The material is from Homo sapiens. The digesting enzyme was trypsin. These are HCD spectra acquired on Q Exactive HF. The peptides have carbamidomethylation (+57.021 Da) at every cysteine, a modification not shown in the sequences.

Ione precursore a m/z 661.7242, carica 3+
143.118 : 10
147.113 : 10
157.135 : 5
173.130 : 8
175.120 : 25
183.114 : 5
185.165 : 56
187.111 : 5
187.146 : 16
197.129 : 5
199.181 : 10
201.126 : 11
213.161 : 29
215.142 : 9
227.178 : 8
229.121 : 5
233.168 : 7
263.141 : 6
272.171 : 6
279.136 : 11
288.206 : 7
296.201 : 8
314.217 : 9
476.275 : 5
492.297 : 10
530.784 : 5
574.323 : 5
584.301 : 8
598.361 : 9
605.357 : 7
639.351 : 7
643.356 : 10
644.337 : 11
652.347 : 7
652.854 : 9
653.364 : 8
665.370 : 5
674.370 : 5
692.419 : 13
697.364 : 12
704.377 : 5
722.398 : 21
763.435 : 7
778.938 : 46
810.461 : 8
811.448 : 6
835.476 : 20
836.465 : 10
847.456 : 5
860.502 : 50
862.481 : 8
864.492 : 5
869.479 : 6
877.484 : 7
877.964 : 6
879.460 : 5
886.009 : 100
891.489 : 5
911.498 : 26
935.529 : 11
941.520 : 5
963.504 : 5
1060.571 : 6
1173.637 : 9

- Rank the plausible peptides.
  LVTLLNRPTDPASLAVFR
Certainty: 0.99

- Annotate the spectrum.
  175.12 (y1), 492.30 (y4), 692.42 (y6), 763.44 (y7), 860.50 (y8), 1173.64 (y11), 665.37 (y12(2+)), 722.40 (y13(2+)), 778.94 (y14(2+)), 835.48 (y15(2+)), 886.01 (y16(2+)), 935.53 (y17(2+)), 213.16 (b2), 877.48 (y16-NH3(2+)), 296.20 (b3-H2O), 185.17 (a2), 173.13 (internal VT-CO), 183.11 (internal VT-H2O), 187.15 (internal TL-CO), 197.13 (internal TL-H2O), 199.18 (internal LL-CO), 201.13 (internal VT), 215.14 (internal TL), 227.18 (internal LL)